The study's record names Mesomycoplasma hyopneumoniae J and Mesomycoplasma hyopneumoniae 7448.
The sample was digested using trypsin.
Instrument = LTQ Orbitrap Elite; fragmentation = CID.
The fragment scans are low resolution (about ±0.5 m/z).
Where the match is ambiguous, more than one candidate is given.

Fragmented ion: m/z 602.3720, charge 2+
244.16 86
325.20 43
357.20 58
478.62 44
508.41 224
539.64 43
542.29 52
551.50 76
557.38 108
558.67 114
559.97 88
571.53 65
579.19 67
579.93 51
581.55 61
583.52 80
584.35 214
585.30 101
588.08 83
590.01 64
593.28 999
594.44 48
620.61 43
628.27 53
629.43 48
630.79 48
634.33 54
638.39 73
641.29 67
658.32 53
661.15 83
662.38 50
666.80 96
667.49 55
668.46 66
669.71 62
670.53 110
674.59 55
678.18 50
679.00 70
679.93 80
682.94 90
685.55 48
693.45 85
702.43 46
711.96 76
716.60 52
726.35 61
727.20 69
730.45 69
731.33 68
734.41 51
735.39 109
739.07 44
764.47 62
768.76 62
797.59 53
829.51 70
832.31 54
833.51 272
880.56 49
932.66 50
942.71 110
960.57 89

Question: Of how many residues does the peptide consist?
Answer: It contains 11 residues.

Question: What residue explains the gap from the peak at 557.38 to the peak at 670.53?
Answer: For a gap of 113.15, the match is leucine or isoleucine (L/I), with residue mass 113.08.

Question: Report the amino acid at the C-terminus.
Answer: Lysine, symbol K.

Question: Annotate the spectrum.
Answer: y3 +IPK at 357.20; y5 +SI at 557.38; y6 +L at 670.53; y7 +Y at 833.51; b7 at 734.41; b9 +II at 960.57; y9-18^2+ at 508.41; b8-18 at 829.51; y2 or a3 at 244.16; prec-18^2+ at 593.28

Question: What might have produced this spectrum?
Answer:
1) IGTVYLSIIPK, probability 0.99

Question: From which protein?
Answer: Protein P102 (MHJ_0195, Q4AAD5, Mesomycoplasma hyopneumoniae), residues 360 to 370.

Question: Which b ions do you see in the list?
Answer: b7 and b9.

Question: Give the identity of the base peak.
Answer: m/z 593.28, ion prec-18^2+, the whole peptide after loss of water.